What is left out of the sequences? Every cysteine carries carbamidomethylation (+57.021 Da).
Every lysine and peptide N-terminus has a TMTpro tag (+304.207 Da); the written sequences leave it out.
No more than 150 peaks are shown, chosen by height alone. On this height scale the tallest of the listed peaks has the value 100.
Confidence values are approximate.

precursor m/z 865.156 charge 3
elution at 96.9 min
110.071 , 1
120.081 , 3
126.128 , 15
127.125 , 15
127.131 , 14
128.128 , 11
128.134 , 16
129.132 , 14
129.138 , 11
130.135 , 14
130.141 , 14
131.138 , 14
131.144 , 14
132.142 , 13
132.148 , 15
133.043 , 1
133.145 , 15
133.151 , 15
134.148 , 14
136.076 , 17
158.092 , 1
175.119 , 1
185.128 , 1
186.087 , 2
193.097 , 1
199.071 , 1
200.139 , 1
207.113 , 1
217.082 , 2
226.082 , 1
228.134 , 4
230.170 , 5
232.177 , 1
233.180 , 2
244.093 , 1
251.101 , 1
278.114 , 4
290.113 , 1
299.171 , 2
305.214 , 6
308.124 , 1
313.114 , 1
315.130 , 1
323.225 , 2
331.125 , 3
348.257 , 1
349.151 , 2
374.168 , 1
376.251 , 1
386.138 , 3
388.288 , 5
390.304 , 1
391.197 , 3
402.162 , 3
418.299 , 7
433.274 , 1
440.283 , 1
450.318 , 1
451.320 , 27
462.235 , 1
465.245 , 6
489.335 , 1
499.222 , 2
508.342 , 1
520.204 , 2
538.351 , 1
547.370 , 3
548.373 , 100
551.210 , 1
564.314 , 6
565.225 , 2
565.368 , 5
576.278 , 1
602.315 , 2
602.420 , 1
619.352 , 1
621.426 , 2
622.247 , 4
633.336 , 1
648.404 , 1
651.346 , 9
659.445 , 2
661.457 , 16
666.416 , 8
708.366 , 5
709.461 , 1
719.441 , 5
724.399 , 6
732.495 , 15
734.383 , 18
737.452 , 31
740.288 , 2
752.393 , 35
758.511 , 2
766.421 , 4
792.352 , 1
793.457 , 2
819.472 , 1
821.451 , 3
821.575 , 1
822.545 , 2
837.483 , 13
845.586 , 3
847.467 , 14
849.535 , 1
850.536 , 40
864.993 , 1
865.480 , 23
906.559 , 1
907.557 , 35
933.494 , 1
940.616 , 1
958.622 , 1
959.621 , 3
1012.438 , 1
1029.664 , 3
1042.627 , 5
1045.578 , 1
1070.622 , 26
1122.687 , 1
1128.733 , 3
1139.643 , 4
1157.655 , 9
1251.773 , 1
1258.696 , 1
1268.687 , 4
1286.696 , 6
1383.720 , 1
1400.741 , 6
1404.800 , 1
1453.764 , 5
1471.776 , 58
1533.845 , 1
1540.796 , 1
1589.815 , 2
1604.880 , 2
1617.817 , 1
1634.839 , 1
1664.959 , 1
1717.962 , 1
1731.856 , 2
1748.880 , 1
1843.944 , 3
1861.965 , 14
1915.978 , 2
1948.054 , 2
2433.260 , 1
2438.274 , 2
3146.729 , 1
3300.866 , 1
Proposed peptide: LFTAIGYSENAYNLALPK, probability 0.99
PTMs: only the fixed ones | Matched intensity: 76% | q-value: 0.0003 | Source protein: Vacuolar protein sorting 13 homolog C (Vps13c, A0A8I5ZMR7) | Location: 484-501 | Order not fixed by the main ion series: none
Fragment annotation:
imm. F 120.081
tag reporter 126.128
tag reporter 127.125
tag reporter 127.131
tag reporter 128.128
tag reporter 128.134
tag reporter 129.132
tag reporter 129.138
tag reporter 130.135
tag reporter 130.141
tag reporter 131.138
tag reporter 131.144
tag reporter 132.142
tag reporter 132.148
tag reporter 133.145
tag reporter 133.151
tag reporter 134.148
imm. Y 136.076
int(NA-CO) 158.092
int(AI) 185.128
int(NA) 186.087
int(SE-H2O) 199.071
int(NL-CO) 200.139
int(SE) 217.082
int(EN-H2O) 226.082
int(NL) 228.134
int(EN) 244.093
int(YS) 251.101
int(YN) 278.114
int(GYS-H2O) 290.113
int(NLA) 299.171
whole tag 305.214
int(GYS) 308.124
int(SEN-H2O) 313.114
int(ENA) 315.130
int(SEN) 331.125
int(NAY) 349.151
a1+ 390.304
int(YNL) 391.197
int(SENA) 402.162
b1+ 418.299
y1+ 451.320
int(AYNL) 462.235
y2+ 548.373
b2+ 565.368
b3-H2O+ 648.404
y3+ 661.457
b3+ 666.416
a4+ 709.461
b4-H2O+ 719.441
y4+ 732.495
b4+ 737.452
a5+ 822.545
y5+ 845.586
b5+ 850.536
b6+ 907.557
y6+ 959.621
a7+ 1042.627
b7+ 1070.622
y7+ 1122.687
b8-H2O+ 1139.643
b8+ 1157.655
a9+ 1258.696
b9-H2O+ 1268.687
b9+ 1286.696
b10-NH3+ 1383.720
b10+ 1400.741
b11-H2O+ 1453.764
b11+ 1471.776
b12-NH3+ 1617.817
b12+ 1634.839
b13-NH3+ 1731.856
b13+ 1748.880
b14-H2O+ 1843.944
b14+ 1861.965
b15-NH3+ 1915.978

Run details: The sample material stems from Rattus norvegicus. The sample: material: hippocampus; time: young adult (8 weeks old at start); tmt mix: ethanol gavage and water gavage rats; fraction: 20. Proteins were subjected to digestion with trypsin. Instrument used: Q Exactive HF.